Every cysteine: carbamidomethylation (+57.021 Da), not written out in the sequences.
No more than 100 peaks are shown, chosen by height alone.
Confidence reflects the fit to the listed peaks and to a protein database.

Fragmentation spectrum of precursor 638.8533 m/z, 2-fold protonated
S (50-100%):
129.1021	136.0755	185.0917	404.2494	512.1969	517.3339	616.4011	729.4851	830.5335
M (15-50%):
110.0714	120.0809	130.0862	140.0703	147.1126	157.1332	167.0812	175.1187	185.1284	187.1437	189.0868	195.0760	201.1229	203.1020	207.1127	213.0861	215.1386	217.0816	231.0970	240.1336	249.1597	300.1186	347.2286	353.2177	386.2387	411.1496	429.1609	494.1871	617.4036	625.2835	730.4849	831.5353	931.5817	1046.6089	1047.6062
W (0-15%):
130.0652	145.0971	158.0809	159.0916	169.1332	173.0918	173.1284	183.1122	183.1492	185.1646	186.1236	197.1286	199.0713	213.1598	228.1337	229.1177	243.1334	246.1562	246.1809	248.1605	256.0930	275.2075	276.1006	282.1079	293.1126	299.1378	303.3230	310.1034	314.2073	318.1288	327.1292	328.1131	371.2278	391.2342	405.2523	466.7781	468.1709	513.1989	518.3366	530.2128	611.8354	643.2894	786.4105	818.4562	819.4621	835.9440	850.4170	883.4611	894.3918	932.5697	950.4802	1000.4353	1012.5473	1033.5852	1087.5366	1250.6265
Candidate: ETDTTLVIGTVK
Reliability: 99%
Runners-up: nothing close
Formula: C55H97N13O21
Theoretical neutral mass: 1275.6922 Da
Precursor error: -0.1 ppm
Matched intensity: 57%
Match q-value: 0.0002
Order not shown by the fragments: E1-T2
Assigned peaks: y1 147.11; y2 246.18; y3 347.23; y4 404.25; y5 517.33; y6 616.40; y7 729.49; y8 830.53; y9 931.58; y10 1046.61; b2 231.10; y1-H2O 129.10; y1-NH3 130.09; y4-H2O 386.24; b2-H2O 213.09; b3-H2O 328.11; b4-H2O 429.16; b5-H2O 530.21; b6-H2O 643.29; a2 203.10; a3 318.13; internal TV-CO 173.13; internal TV-H2O 183.11; internal LV-CO 185.16; internal TL-CO 187.14; internal TD-CO 189.09; internal TL-H2O 197.13; internal TD-H2O 199.07; internal TV 201.12; internal LV 213.16; internal TL 215.14; internal TD 217.08; internal TLV 314.21; internal VIGT 371.23; y4 M+1 405.25; y5 M+1 518.34; y6 M+1 617.40; y7 M+1 730.48; y8 M+1 831.54; y10 M+1 1047.61

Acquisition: Recorded for this sample: organism: microbial mat metagenome (Epsilon- and Gammaproteobacteria); material: filamentous microbial biofilm; setting: shallow-water marine gas vent, about 3 m depth; extract: total protein, Laemmli buffer and urea, in-gel trypsin digest; method: label-free nanoLC-MS/MS, C18, Q Exactive HF, data-dependent acquisition. Digestion enzyme: trypsin.